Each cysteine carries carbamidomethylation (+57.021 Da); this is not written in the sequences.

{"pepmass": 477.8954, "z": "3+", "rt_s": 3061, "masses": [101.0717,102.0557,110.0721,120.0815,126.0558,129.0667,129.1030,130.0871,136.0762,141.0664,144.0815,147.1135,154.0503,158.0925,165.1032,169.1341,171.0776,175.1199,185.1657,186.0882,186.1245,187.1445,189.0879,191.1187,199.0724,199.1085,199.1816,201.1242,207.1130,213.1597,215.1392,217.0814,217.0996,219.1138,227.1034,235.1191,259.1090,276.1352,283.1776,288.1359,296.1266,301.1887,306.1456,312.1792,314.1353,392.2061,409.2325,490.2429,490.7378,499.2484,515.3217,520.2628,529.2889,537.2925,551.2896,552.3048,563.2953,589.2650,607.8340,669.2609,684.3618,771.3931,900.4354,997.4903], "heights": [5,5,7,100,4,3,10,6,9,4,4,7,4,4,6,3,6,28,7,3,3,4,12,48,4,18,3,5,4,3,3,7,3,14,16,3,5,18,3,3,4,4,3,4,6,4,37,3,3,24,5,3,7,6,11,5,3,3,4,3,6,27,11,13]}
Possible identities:
#1 AFSEPESFQPHR	confident, 99%
Modifications: none; Mass error: +4.5 ppm; Intensity explained: 75%; From protein: Sterol 26-hydroxylase, mitochondrial (CYP27A1, Q02318); Location: 437-448; Protein's organism: Homo sapiens; Measured neutral mass: 1430.664 Da
Fragment annotation:
101.07 → imm Q
102.06 → imm E
110.07 → imm H
120.08 → imm F
158.09 → y1-NH3
175.12 → y1
189.09 → SE-CO internal
191.12 → a2
199.07 → SE-H2O internal
199.11 → EP-CO internal
217.08 → SE internal
219.11 → b2
227.10 → EP internal
235.12 → PH internal
276.14 → FQ internal
288.14 → b3-H2O
296.13 → SEP-H2O internal
306.15 → b3
312.18 → y2
314.14 → SEP internal
392.21 → y3-NH3
409.23 → y3
490.24 → y8-H2O²⁺
490.74 → y8-NH3²⁺
499.25 → y8²⁺
520.26 → y4-NH3
537.29 → y4
589.27 → PESFQ internal
684.36 → y5
771.39 → y6
900.44 → y7
997.49 → y8

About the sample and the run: Species: Homo sapiens. Experimental condition: method: Q Exactive, LC-MS/MS. Fragmented by HCD.